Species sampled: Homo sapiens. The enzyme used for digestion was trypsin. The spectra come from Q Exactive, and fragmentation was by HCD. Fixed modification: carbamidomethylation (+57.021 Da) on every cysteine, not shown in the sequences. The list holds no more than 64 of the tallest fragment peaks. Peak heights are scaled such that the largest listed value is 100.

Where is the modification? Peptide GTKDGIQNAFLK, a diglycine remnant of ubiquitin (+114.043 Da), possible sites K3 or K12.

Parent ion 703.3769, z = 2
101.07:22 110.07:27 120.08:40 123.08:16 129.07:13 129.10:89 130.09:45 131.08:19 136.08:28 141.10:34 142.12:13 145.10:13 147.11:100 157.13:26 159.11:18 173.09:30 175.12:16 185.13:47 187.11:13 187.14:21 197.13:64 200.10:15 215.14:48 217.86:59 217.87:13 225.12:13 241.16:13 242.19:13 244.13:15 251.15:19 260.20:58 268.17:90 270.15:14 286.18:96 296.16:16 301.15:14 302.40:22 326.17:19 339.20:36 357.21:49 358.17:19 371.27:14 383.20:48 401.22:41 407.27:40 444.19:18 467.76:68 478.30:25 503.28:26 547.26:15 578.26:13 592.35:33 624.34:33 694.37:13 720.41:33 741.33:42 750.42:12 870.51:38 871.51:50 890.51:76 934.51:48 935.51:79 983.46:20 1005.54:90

The assignment to K3 agrees with y1 at 147.11, y8 at 890.51 and y9 at 1005.54, while the assignment to K12 does not. site: K3 | peptide: GTK[GG]DGIQNAFLK.

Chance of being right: 99%
What each peak is:
y1: 147.11
y2: 260.20
y3: 407.27
y4: 478.30
y5: 592.35
y6: 720.41
y8: 890.51
y9: 1005.54
y9^2: 503.28
y10^2: 624.34
b3: 401.22
y1-18: 129.10
y1-17: 130.09
y2-18: 242.19
b3-18: 383.20
a2: 131.08
precursor-18^2: 694.37
imm. Q: 101.07
imm. F: 120.08